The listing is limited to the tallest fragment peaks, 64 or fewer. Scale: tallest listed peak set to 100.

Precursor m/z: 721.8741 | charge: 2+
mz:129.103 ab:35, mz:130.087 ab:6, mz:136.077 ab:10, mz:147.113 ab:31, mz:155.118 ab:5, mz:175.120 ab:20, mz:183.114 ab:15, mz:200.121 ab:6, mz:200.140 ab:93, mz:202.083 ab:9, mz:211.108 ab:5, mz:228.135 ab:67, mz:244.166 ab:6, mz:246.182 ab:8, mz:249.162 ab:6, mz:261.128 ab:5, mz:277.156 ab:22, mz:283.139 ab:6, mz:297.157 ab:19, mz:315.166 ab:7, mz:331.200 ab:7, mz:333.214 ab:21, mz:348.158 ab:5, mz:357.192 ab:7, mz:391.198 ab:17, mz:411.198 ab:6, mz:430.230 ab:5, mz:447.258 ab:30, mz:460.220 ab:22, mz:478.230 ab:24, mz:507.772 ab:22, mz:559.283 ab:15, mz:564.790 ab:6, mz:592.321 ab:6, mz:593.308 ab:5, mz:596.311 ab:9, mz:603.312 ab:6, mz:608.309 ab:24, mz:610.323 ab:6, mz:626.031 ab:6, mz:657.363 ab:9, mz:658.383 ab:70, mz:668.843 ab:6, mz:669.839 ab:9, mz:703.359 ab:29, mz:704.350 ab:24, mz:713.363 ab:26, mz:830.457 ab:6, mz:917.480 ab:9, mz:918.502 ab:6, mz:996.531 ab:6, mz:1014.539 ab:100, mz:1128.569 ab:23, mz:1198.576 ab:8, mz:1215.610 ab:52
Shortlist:
1. NLSNPSARPNTGSK [0.99]
PTMs: none | Formula: C58H99N21O22 | Precursor mass error: +4.4 ppm | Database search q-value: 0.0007 | Residues the ladder does not order: N1-L2, A7-R8, P9-S13
Ions assigned: {"129.103": "y1-H2O", "130.087": "y1-NH3", "147.113": "y1", "200.140": "a2", "202.083": "int(SN)", "211.108": "b2-NH3", "228.135": "b2", "297.157": "b3-H2O", "315.166": "b3", "411.198": "b4-H2O", "507.772": "y10++", "564.790": "y11++", "603.312": "y6", "608.309": "y12++", "713.363": "prec-NH3++", "830.457": "y8", "917.480": "y9", "996.531": "y10-H2O", "1014.539": "y10", "1128.569": "y11", "1198.576": "y12-NH3", "1215.610": "y12"}

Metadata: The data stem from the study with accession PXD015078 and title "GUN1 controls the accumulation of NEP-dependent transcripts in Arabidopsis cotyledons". Sample origin: Arabidopsis thaliana. Sample details: strain: Col-0; genotype: wild type; material: seedlings (cotyledons); treatment: lincomycin; time: 6 days after sowing; extract: soluble protein fraction. For digestion, trypsin was used. Measured on Q Exactive.